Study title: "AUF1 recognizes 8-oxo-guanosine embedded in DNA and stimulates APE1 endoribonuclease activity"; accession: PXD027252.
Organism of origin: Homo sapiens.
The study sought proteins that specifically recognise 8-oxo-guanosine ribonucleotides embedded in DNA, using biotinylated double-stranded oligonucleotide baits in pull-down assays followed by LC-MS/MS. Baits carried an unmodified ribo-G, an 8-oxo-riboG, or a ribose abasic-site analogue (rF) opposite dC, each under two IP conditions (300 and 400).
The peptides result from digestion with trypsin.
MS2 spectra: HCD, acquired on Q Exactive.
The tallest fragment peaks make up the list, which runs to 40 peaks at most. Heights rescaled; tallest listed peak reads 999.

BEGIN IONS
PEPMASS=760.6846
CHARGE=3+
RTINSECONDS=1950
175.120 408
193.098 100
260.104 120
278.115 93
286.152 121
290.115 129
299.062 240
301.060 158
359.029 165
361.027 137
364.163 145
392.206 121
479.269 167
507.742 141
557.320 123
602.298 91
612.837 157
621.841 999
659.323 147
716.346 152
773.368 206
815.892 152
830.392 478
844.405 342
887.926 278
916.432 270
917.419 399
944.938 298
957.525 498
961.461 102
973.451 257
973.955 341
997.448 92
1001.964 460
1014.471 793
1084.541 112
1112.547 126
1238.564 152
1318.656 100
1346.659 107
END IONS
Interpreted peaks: y1 +R at 175.120; y6 at 602.298; y7 +G at 659.323; y8 +G at 716.346; y9 +G at 773.368; y10 +G at 830.392; y11 +S at 917.419; y12 +P at 1014.471; y12^2 at 507.742; y19^2 at 815.892; y20^2 +G at 844.405; y21^2 +S at 887.926; y22^2 +G at 916.432; y23^2 +G at 944.938; y24^2 +G at 973.451; y25^2 +G at 1001.964; b3 +GGY at 278.115; y2-NH3 at 286.152; y12-NH3 at 997.448; b3-H2O at 260.104; y24^2 M+1 at 973.955
Call: GGYGGGGSGGGGR(me2)GGFPSGGGGGGGQQR
Estimated probability: 80%